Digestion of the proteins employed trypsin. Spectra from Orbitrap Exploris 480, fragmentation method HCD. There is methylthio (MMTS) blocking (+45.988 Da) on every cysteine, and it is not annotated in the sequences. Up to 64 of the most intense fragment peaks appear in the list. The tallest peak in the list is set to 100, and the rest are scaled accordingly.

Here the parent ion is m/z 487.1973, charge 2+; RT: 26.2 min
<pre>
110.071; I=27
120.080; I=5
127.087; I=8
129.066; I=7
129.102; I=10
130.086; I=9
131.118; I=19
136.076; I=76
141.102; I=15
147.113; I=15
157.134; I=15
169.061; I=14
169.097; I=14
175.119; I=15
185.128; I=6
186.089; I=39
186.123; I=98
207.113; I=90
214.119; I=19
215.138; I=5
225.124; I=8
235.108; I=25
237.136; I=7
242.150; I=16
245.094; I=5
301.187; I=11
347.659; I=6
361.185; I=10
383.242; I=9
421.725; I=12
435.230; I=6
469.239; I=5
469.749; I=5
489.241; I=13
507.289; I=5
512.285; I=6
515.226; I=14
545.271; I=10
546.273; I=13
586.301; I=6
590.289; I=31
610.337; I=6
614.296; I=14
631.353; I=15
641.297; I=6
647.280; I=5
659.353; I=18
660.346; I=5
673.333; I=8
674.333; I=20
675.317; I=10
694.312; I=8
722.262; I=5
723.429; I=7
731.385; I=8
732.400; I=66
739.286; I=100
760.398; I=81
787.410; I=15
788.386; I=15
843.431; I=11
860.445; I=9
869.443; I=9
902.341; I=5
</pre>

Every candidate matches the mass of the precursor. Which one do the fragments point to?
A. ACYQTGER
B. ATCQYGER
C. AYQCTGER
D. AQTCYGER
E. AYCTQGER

Answer: E
b and y ions matched to peaks: 4 for A, 3 for B, 5 for C, 3 for D and 7 for E.

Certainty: 0.99
What each peak is:
175.119	y1
361.185	y3
489.241	y4
590.289	y5
739.286	y6
902.341	y7
235.108	b2
722.262	y6-NH3
207.113	a2
136.076	imm. Y